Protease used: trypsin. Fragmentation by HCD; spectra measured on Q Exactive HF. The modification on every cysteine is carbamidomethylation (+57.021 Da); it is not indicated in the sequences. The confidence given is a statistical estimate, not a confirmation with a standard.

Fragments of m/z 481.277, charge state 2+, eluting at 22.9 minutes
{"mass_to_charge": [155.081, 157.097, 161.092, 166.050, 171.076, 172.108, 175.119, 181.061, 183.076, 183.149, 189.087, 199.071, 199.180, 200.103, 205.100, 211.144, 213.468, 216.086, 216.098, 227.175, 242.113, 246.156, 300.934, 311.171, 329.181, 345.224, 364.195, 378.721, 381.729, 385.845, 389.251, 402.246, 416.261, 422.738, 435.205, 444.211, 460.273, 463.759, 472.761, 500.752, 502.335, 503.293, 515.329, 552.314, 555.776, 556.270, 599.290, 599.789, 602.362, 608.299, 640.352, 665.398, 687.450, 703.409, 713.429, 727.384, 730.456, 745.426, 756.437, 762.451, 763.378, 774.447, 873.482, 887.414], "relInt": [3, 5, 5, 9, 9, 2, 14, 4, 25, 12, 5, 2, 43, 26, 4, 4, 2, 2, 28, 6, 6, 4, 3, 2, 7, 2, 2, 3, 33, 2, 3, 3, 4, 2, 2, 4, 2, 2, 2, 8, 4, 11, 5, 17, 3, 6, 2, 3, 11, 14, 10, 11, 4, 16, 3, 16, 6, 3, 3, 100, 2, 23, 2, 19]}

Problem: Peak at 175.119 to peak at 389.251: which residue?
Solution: Here the gap is 214.132, a match for lysine (K) with hydroxyisobutyrylation with its residue mass of 214.132.

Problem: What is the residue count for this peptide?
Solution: It has 7 residues.

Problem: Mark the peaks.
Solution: a2 172.11, y1 175.12, b2-NH3 183.08, int(PL-CO) 183.15, b2 200.10, int(PL) 211.14, y5(2+) 381.73, y2 389.25, precursor-NH3(2+) 472.76, y3 552.31, y4 665.40, y5-NH3 745.43, y5 762.45, y6-NH3 873.48

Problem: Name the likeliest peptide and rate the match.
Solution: AQPLYK[hydroxyisobutyryl]R (fairly high)